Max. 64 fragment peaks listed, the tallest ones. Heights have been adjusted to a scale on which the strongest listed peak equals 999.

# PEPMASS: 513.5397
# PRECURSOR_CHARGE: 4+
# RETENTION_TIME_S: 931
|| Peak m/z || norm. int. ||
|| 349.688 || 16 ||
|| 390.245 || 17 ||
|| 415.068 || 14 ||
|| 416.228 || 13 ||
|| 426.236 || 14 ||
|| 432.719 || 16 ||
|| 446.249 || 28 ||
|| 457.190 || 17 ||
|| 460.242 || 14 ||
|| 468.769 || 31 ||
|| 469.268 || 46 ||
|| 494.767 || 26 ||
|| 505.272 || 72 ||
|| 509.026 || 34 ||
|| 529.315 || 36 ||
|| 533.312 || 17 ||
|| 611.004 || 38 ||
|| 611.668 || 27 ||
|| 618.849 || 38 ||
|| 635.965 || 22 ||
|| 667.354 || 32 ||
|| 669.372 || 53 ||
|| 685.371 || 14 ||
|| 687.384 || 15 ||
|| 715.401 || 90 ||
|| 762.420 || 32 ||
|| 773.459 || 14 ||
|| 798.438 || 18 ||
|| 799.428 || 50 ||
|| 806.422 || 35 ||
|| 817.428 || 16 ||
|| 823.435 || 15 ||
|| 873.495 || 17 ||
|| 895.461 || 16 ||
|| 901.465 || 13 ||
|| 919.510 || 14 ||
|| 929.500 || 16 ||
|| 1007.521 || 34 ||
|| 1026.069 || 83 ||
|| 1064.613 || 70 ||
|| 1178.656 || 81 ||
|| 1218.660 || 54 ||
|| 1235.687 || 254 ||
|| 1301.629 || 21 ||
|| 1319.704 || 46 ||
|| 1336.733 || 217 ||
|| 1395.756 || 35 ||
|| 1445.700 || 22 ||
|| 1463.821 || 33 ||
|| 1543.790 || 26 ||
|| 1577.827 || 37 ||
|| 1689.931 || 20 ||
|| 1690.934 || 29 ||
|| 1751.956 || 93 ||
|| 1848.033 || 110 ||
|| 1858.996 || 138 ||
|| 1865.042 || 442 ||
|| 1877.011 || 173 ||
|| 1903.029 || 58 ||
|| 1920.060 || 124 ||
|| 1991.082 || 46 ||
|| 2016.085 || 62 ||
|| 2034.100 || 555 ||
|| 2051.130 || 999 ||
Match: WIRMKTGNKIRYNSKR - confident, 99%
Mods: none | Theoretical neutral mass: 2050.1371 Da | Mass error: -3.6 ppm | Share of listed intensity explained: 66% | Backbone bonds with an ion: 12 of 15 | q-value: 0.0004
Assignments:
m/z 390.245: y3
m/z 667.354: y5
m/z 823.435: y6
m/z 468.769: y7++
m/z 1064.613: y8
m/z 1178.656: y9
m/z 1235.687: y10
m/z 1336.733: y11
m/z 446.249: y11+++
m/z 798.438: y13++
m/z 1751.956: y14
m/z 1865.042: y15
m/z 715.401: b5
m/z 1877.011: b15
m/z 806.422: y6-NH3
m/z 919.510: y7-NH3
m/z 1218.660: y10-NH3
m/z 1319.704: y11-NH3
m/z 1577.827: y13-H2O
m/z 1848.033: y15-NH3
m/z 349.688: b5-NH3++
m/z 799.428: b6-NH3
m/z 1858.996: b15-H2O
m/z 509.026: prec-H2O++++
m/z 1026.069: prec++
m/z 2051.130: prec
m/z 529.315: internal-IRMK

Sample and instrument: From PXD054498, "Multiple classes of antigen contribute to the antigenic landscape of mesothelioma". This one is from Homo sapiens. Conditions of this sample: material: pleural effusion cells; clinical group: epithelioid malignant pleural mesothelioma; extract: HLA class I peptides (W6/32 immunoprecipitation). Protease treatment was omitted before the peptides were measured. The mass spectrometer used for acquisition was Bruker Daltonics timsTOF series.